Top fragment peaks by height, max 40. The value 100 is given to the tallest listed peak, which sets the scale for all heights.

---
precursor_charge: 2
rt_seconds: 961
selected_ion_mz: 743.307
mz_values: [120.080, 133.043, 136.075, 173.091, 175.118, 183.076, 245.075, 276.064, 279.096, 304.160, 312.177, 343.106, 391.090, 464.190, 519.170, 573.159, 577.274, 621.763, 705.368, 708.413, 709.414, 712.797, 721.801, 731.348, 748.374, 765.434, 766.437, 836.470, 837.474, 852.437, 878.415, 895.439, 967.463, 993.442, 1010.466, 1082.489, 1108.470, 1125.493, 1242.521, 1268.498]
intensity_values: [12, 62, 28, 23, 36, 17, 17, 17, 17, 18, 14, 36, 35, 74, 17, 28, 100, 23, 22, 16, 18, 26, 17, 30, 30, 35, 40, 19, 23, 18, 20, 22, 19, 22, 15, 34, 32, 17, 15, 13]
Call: no peptide assigned

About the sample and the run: Derived from Canis lupus lupus. Sample conditions: material: periodontal ligament stem cells. Protease for the digest: trypsin. Measurements were performed with Q Exactive as the instrument.